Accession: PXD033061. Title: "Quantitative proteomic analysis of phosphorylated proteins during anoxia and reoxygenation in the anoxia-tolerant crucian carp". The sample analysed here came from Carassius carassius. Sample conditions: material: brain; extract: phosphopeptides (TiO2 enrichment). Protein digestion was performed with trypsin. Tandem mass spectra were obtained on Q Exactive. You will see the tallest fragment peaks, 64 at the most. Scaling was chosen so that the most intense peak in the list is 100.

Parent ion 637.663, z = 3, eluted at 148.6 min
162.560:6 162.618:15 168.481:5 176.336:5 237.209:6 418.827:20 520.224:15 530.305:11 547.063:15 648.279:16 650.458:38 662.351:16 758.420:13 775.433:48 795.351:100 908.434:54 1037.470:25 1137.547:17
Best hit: ASKFDLLVELFQDEEK (90%)
Formula: C87H135N19O29
Theoretical neutral mass: 1909.9673 Da
Explained intensity: 64%
Source protein: Unconventional myosin-Va (LOC113061820, A0A6P6LTF3)
Residues whose order the peaks leave open: A1-L6, D13-K16
Fragment matches:
  520.224 y4
  648.279 y5
  662.351 b6
  775.433 b7
  795.351 y6
  908.434 y7
  1037.470 y8